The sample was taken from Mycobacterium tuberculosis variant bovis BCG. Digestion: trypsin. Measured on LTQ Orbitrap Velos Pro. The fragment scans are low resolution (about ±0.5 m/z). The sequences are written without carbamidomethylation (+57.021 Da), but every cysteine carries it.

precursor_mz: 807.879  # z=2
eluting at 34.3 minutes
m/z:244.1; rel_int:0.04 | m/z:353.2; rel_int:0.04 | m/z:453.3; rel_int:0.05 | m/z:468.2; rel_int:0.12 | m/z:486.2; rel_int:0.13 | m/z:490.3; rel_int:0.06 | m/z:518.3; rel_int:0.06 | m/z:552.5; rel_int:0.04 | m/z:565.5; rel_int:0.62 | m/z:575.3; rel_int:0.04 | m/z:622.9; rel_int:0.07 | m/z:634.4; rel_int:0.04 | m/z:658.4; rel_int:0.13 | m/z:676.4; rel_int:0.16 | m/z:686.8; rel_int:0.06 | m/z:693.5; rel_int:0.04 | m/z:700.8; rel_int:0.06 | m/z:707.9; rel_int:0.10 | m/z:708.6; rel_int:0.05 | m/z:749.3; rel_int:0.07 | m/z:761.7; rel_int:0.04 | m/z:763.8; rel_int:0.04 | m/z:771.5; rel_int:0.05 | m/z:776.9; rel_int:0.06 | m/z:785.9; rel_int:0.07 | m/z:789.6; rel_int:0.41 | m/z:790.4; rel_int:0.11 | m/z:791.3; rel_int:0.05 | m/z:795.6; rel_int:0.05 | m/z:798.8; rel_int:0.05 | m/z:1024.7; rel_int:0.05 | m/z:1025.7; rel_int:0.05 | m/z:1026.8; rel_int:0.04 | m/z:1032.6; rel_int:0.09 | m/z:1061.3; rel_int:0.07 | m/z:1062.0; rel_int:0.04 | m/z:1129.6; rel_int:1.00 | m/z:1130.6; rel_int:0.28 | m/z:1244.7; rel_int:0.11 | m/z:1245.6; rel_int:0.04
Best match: ELGADPPWDCE(me)LAK
Estimated confidence: likely
Explained peaks:
- y5, 634.4
- y6, 749.3
- y8, 1032.6
- y9, 1129.6
- y9++, 565.5
- y10, 1244.7
- y10++, 622.9
- y11++, 658.4
- y12++, 686.8
- b5, 486.2
- b4-H2O, 353.2
- b5-H2O, 468.2
- y9 isotope, 1130.6
- y10 isotope, 1245.6